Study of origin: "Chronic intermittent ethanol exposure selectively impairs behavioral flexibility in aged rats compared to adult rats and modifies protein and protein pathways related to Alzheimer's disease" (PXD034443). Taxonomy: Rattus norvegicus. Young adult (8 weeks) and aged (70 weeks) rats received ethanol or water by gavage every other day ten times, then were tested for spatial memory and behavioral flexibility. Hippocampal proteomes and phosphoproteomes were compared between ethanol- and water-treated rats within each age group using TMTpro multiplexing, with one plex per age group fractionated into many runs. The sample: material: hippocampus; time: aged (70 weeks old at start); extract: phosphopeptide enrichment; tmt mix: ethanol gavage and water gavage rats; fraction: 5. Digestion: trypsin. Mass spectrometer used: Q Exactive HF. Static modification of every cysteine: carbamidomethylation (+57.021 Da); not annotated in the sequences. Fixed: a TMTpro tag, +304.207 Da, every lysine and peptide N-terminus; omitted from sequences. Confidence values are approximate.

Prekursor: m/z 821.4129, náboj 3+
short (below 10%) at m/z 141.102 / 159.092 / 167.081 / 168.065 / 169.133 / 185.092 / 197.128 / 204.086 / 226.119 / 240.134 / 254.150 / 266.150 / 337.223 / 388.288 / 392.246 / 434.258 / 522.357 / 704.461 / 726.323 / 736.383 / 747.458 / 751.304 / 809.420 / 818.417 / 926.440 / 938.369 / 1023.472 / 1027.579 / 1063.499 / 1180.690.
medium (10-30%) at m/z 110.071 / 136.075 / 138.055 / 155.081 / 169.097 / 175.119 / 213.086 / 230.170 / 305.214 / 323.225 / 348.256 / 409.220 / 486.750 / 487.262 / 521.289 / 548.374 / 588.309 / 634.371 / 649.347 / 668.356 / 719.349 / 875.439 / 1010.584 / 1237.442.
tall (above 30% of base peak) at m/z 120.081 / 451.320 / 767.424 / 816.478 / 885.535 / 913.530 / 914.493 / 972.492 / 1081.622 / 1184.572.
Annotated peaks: 175.119 y1 +R; 487.262 y5; 588.309 y6 +T; 719.349 y7 +M; 818.417 y8 +V; 875.439 y9 +G; 972.492 y10 +P; 486.750 y10++; 1184.572 y12 +PD; 434.258 b1 +E; 521.289 b2 +S; 634.371 b3 +L; 747.458 b4 +L; 816.478 b5-H3PO4; 913.530 b6-H3PO4; 1010.584 b7-H3PO4; 1081.622 b8-H3PO4; 1180.690 b9-H3PO4; 141.102 internal-PA-CO; 155.081 internal-PG; 169.097 internal-PA; 169.133 internal-VP-CO; 185.092 internal-PD-CO; 197.128 internal-VP; 213.086 internal-PD; 254.150 internal-PGV; 266.150 internal-PPA; 305.214 intact tag
First choice: ESLLS(ph)PPAVPDPGVMTPGSAR (0.99)
PTMs: phosphorylation on S5 | Chemical formula: C98[13C]7H174N25[15N]2O36PS | Precursor error: -3.2 ppm | Explained intensity: 50% | Bonds covered: 12 of 20 | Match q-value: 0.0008 | Measured neutral mass: 2461.217 Da | Residues the ladder does not order: S5-V9, P10-D11, P17-A20